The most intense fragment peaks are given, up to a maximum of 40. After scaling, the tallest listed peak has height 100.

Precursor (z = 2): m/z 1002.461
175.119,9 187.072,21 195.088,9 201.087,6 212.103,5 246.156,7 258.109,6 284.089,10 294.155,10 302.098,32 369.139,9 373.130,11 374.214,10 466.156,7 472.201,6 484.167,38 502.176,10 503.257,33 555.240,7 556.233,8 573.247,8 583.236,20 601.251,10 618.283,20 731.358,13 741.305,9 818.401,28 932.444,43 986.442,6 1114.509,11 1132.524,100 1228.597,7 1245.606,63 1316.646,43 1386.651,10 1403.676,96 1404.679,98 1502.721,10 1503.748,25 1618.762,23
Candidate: EAGEDVSALEANSLDEQAR
Confidence in the match: confident, 99%
Alternatives: nothing close
Modifications: none
Chemical formula: C80H130N24O36
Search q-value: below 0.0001
Precursor neutral mass: 2002.907 Da
Assignments: 175.119 y1, 187.072 int(GE), 201.087 b2, 246.156 y2, 258.109 b3, 284.089 int(GED-18), 302.098 int(GED), 369.139 b4-18, 374.214 y3, 484.167 b5-18, 502.176 b5, 503.257 y4, 583.236 b6-18, 601.251 b6, 618.283 y5, 741.305 b8-18, 818.401 y7, 932.444 y8, 1114.509 y10-18, 1132.524 y10, 1245.606 y11, 1316.646 y12, 1386.651 b14, 1403.676 y13, 1404.679 y13 13C

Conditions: Material from Sordaria macrospora was analysed. The sample: strain: R19027 (wild type); genotype: wild type; genome: PRJNA391581; material: mycelium; time: 7 days; medium: BMM liquid medium; method: trypsin digestion, pH 8. Digestion of the proteins employed trypsin.